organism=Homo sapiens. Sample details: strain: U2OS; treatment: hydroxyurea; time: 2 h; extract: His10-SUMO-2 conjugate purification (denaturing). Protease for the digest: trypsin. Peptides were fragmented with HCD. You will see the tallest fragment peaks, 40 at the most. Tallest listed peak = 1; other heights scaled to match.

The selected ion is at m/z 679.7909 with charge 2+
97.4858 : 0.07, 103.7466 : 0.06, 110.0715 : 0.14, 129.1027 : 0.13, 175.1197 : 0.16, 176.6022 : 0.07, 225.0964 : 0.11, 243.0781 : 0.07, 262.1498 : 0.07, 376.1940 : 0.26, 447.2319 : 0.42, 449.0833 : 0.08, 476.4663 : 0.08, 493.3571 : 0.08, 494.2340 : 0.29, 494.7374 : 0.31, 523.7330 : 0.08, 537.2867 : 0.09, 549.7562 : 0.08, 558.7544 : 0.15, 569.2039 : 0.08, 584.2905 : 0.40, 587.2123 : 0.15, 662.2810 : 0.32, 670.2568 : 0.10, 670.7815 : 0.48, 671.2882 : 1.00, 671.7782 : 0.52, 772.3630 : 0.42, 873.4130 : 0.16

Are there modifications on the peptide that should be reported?
Yes. Present: cyclisation to pyroglutamate on the N-terminus.

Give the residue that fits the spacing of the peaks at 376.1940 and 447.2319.
Taking the difference yields 71.0379, in agreement with alanine (A), residue mass 71.0371.

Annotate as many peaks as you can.
671.29 [precursor-NH3++]; 670.78 [precursor-H2O++]; 772.36 [y7+]; 447.23 [y4+]; 584.29 [y5+]; 494.74 [y9++ iso1]; 494.23 [y9++]; 376.19 [y3+]; 175.12 [y1+]; 873.41 [y8+]; 587.21 [b5+]; 558.75 [y10++]; 110.07 [immonium H]; 225.10 [internal SH]; 670.26 [b6-H2O+]; 569.20 [b5-H2O+]; 549.76 [y10-H2O++]; 262.15 [y2+]; 243.08 [b2+]

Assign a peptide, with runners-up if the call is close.
[Gln->pyro-Glu]-QMENTTSHANSR [confident]

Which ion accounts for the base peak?
At m/z 671.2882 the ion is precursor-NH3++, which denotes the whole peptide after loss of ammonia.

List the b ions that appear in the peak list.
b2 and b5.

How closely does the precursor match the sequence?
-0.6 ppm, based on a calculated m/z of 679.7913.